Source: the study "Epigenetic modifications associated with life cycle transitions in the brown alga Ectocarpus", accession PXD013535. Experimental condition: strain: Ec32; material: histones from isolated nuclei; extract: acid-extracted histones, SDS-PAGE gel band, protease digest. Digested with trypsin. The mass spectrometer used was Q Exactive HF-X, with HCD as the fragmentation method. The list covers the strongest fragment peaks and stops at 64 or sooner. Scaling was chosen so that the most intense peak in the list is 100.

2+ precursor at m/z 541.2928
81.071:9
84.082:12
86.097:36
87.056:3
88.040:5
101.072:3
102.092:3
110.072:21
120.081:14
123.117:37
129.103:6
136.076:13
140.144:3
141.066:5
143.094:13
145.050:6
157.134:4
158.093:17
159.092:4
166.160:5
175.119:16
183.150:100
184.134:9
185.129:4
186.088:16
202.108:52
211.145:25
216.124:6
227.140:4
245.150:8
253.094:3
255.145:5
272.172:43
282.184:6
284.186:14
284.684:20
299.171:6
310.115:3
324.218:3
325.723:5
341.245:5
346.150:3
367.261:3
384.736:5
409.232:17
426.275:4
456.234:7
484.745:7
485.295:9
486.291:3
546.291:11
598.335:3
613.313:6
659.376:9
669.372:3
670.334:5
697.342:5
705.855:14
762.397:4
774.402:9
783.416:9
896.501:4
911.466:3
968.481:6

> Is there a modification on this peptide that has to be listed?
No.

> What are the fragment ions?
ion	m/z
y1	175.119
y4	598.335
y5	669.372
y6	783.416
y7	896.501
b2	186.088
b3	299.171
b6-H2O	613.313
a1	87.056
a2	158.093
imm(L/I)	86.097
imm(F)	120.081
imm(Y)	136.076

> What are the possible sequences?
NALNAFLYR
How sure: 0.99

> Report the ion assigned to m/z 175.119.
That peak, m/z 175.119, is y1: the last residue (R), charge 1+.

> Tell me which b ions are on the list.
b2 and b3.

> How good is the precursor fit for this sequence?
Calculated m/z 541.2931 implies an error of -0.5 ppm.

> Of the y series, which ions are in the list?
y1, y4, y5, y6 and y7.